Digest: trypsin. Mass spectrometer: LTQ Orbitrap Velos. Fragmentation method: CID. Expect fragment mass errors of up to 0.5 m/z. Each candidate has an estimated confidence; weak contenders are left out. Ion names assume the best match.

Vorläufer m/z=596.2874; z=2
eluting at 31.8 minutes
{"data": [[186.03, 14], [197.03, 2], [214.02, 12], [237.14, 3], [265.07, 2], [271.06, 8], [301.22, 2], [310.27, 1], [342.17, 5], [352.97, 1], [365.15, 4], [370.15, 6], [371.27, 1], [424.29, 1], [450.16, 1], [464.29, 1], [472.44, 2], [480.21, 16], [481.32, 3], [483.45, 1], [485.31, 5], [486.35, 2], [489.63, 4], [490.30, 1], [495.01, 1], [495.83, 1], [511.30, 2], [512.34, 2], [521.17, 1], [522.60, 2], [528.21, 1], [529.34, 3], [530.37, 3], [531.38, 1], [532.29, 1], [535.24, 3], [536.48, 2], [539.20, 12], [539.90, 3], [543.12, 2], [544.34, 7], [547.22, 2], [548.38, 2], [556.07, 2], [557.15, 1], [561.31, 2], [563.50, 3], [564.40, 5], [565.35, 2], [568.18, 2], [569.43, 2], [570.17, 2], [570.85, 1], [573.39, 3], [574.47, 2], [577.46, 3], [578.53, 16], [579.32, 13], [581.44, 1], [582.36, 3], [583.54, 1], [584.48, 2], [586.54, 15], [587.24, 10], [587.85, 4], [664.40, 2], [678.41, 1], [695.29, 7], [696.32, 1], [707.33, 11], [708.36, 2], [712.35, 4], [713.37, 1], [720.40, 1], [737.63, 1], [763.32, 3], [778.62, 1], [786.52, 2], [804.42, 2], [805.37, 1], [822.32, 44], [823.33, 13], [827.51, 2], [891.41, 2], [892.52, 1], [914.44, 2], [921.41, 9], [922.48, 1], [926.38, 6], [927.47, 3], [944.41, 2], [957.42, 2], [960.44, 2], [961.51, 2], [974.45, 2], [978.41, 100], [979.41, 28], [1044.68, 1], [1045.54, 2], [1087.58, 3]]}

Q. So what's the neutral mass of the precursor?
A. The calculation (m/z − 1.00728) × 2 returns 1190.560 Da.

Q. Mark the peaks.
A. a2 at 186.03, b2 at 214.02, b3 at 271.06, a4 at 342.17, y3 at 365.15, b4 at 370.15, b4 isotope at 371.27, y4 at 480.21, y4 isotope at 481.32, b5 at 485.31, b5 isotope at 486.35, y10 2+ at 539.20, b6-NH3 at 582.36, b6-NH3 isotope at 583.54, precursor-H2O 2+ at 587.24, b7-NH3 at 695.29, b7-NH3 isotope at 696.32, y6 at 707.33, y6 isotope at 708.36, b7 at 712.35, b7 isotope at 713.37, y7 at 822.32, y7 isotope at 823.33, b8 at 827.51, y8 at 921.41, y8 isotope at 922.48, y9-H2O at 960.44, b9 at 974.45, y9 at 978.41, y9 isotope at 979.41, b10 at 1045.54

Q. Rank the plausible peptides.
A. {"NVGVDNIDM[Oxidation]AK": "99%"}

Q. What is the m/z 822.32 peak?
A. m/z 822.32 is due to y7, that is, the last 7 residues (DNIDMAK), charge 1+.

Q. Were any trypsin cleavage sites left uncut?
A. It has none.

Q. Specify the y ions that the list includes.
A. y3, y4, y6, y7, y8, y9 and y10.